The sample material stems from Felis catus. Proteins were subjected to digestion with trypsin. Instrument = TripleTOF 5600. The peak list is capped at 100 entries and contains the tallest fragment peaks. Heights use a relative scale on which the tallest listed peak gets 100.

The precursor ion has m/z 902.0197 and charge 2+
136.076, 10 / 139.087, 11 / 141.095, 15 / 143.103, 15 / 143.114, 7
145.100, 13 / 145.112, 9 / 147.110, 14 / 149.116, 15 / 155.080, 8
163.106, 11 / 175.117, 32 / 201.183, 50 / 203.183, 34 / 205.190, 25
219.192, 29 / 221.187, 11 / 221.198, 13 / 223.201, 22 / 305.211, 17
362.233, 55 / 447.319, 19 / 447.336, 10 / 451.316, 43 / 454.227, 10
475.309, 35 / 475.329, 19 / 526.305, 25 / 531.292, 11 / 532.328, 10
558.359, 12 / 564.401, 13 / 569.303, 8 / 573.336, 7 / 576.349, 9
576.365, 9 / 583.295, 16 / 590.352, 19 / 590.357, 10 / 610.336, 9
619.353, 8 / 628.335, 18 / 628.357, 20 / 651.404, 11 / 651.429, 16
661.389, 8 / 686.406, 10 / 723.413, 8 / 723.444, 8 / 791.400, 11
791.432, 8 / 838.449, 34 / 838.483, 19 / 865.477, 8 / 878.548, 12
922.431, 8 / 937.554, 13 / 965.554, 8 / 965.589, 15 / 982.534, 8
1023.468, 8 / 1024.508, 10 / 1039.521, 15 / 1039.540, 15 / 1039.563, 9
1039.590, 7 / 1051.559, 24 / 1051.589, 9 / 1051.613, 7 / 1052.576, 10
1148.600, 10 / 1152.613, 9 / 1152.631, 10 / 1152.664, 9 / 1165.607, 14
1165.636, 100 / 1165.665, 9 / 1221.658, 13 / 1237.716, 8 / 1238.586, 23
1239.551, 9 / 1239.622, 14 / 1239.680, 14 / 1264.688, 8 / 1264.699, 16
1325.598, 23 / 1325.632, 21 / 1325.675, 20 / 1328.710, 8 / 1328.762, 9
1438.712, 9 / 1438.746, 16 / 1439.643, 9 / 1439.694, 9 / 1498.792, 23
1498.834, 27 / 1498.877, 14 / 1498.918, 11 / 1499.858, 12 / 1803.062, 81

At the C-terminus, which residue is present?
Lysine, written K.

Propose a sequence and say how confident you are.
* [iTRAQ8plex]-GITFDSGGISIK[iTRAQ8plex] [0.99]

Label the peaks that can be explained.
305.211 is cleaved tag, 362.233 is b1, 447.319 is a2, 451.316 is y1, 475.309 is b2, 558.359 is b3-H2O, 564.401 is y2, 576.365 is b3, 651.429 is y3, 723.444 is b4, 838.449 is b5, 878.548 is y6, 965.589 is y7, 982.534 is b7, 1039.540 is b8, 1152.613 is b9, 1221.658 is b10-H2O, 1328.710 is y10

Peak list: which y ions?
y1, y2, y3, y6, y7 and y10.

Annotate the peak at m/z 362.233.
It is b1 at m/z 362.233: the first residue (G), charge 1+.

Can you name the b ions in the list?
b1, b2, b3, b4, b5, b7, b8 and b9.

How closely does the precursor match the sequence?
Theoretical m/z = 902.0272, thus error = -8.4 ppm.